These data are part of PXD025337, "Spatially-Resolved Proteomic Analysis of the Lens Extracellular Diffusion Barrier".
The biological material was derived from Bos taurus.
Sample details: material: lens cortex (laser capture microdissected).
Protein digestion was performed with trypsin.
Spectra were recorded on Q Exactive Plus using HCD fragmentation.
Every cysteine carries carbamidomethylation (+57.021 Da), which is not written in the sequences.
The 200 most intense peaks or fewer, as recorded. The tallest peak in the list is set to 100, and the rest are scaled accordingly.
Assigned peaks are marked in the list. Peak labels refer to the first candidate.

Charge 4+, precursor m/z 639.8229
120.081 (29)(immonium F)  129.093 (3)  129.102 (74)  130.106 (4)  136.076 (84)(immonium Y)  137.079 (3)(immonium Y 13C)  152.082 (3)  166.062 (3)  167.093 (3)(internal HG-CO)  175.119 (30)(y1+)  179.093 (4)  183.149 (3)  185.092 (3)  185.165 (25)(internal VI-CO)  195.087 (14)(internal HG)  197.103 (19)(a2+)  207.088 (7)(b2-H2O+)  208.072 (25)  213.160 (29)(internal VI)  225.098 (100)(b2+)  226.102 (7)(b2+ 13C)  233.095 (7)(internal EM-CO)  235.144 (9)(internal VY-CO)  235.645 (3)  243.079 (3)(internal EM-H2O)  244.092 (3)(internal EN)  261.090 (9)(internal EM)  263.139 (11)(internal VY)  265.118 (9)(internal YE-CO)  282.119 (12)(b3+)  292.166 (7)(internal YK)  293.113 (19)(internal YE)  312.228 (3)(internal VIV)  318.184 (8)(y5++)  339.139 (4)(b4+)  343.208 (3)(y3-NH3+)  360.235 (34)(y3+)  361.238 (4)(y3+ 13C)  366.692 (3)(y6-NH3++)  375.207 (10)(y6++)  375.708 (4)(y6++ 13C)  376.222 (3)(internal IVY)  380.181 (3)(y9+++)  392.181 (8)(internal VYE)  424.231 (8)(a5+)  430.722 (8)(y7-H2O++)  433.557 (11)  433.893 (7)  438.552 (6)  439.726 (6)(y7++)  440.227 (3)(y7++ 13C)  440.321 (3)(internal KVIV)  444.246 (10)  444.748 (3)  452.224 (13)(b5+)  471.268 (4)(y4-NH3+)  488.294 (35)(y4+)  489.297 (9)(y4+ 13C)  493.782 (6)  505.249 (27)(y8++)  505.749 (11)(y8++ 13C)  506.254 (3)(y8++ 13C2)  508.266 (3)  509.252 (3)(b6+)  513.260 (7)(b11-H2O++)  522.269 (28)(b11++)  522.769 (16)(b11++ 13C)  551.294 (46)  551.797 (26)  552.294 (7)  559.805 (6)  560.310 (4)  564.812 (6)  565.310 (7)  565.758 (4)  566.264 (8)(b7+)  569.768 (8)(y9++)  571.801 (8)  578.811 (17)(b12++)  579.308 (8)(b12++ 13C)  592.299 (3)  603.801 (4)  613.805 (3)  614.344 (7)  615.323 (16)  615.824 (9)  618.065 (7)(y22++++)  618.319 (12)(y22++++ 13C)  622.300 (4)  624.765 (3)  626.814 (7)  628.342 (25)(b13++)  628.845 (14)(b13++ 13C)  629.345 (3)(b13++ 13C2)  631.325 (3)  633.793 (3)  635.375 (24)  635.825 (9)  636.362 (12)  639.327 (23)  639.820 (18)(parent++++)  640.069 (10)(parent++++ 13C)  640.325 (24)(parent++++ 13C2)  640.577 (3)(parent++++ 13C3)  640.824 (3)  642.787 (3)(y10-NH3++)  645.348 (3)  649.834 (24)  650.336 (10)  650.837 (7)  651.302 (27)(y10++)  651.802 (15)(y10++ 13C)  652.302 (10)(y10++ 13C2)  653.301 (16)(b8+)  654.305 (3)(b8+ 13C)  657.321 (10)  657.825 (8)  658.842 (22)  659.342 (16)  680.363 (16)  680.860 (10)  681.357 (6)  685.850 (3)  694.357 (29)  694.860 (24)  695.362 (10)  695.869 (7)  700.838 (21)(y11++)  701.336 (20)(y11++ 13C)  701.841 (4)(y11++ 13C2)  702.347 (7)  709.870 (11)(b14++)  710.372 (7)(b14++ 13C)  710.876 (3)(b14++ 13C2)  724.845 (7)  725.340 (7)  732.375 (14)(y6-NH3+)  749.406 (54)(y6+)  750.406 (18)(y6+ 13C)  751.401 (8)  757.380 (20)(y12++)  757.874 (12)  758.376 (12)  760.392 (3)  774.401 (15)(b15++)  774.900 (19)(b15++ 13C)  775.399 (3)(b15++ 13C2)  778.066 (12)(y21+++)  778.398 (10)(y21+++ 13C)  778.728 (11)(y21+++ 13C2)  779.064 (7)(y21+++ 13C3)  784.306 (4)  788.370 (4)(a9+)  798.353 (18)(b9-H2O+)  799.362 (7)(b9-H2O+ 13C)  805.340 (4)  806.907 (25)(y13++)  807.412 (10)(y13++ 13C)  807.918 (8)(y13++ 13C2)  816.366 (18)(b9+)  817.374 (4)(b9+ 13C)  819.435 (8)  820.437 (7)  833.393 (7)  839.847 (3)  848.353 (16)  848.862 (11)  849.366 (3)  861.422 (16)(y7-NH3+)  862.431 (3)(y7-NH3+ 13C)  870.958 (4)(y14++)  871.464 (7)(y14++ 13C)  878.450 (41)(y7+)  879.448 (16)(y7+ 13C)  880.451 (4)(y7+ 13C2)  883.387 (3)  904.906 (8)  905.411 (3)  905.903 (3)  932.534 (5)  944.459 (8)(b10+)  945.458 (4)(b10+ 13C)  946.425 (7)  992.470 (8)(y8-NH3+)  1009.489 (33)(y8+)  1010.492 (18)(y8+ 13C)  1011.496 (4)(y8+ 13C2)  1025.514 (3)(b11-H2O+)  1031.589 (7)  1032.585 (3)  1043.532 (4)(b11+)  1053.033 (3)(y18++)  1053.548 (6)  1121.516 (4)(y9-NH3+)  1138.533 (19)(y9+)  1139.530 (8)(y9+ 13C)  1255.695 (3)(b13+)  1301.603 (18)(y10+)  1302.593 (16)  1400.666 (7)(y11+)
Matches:
- SHGGLGGSYKVIVYEMENFQGKR | very high
Chemical formula: C113H174N32O34S; Theoretical neutral mass: 2555.2591 Da; Precursor error: +1.3 ppm; Explained intensity: 65%; Protein match: Beta-crystallin B3 (CRYBB3, P19141); Location: 16-38; Residues the ladder does not order: G21-K22